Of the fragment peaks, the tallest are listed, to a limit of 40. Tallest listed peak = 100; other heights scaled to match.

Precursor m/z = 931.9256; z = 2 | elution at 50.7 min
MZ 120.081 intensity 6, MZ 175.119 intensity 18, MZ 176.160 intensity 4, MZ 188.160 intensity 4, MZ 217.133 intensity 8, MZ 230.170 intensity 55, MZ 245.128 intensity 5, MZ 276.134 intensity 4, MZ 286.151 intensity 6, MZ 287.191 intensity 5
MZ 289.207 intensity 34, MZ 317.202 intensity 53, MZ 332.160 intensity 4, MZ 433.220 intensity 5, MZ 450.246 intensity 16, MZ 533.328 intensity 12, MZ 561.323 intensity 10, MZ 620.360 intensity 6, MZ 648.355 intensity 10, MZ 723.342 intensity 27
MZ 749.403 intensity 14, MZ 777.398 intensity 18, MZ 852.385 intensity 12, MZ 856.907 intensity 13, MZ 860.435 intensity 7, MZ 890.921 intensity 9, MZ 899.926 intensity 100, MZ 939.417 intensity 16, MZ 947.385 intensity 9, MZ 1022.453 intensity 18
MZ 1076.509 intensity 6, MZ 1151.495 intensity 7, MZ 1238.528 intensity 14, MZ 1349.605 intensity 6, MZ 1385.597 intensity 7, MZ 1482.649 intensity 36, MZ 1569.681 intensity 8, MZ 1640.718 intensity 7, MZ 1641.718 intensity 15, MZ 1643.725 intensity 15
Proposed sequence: (+229.16)-SPFSEM(+15.99)SEGSEFQR, 99%
Explained intensity: 83%
Species: Drosophila melanogaster
Precursor neutral mass: 1861.837 Da
Ions assigned:
MZ 120.081 intensity 6 label immonium F, MZ 175.119 intensity 18 label y1, MZ 176.160 intensity 4 label unknown, MZ 188.160 intensity 4 label unknown, MZ 217.133 intensity 8 label unknown, MZ 230.170 intensity 55 label whole tag, MZ 245.128 intensity 5 label unknown, MZ 276.134 intensity 4 label unknown, MZ 286.151 intensity 6 label y2-NH3, MZ 287.191 intensity 5 label unknown
MZ 289.207 intensity 34 label a1, MZ 317.202 intensity 53 label b1, MZ 332.160 intensity 4 label internal-PFS, MZ 433.220 intensity 5 label y3-NH3, MZ 450.246 intensity 16 label y3, MZ 533.328 intensity 12 label a3, MZ 561.323 intensity 10 label b3, MZ 620.360 intensity 6 label a4, MZ 648.355 intensity 10 label b4, MZ 723.342 intensity 27 label y6
MZ 749.403 intensity 14 label a5, MZ 777.398 intensity 18 label b5, MZ 852.385 intensity 12 label y7, MZ 856.907 intensity 13 label unknown, MZ 860.435 intensity 7 label b6-CH4SO, MZ 890.921 intensity 9 label unknown, MZ 899.926 intensity 100 label p-CH4SO++, MZ 939.417 intensity 16 label y8, MZ 947.385 intensity 9 label unknown, MZ 1022.453 intensity 18 label y9-CH4SO
MZ 1076.509 intensity 6 label b8-CH4SO, MZ 1151.495 intensity 7 label y10-CH4SO, MZ 1238.528 intensity 14 label y11-CH4SO, MZ 1349.605 intensity 6 label b11-CH4SO, MZ 1385.597 intensity 7 label y12-CH4SO, MZ 1482.649 intensity 36 label y13-CH4SO, MZ 1569.681 intensity 8 label unknown, MZ 1640.718 intensity 7 label unknown, MZ 1641.718 intensity 15 label unknown, MZ 1643.725 intensity 15 label unknown

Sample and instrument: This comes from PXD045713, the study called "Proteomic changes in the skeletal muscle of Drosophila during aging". The sample was taken from Drosophila melanogaster. Thoraces (50 per sample) homogenised in 8 M urea, LysC/trypsin digestion, TMT 10-plex labelling, pooled, basic pH reverse-phase fractionation, acidic pH C18 nanoLC-MS/MS on Orbitrap Fusion, data-dependent HCD. Conditions of this sample: run type: fraction series; strain: w1118; material: thorax (skeletal muscle), male; mixed conditions: age 1 week and 8 weeks; fraction: 12. Digested with trypsin. Fragmentation by HCD; spectra measured on Orbitrap Fusion.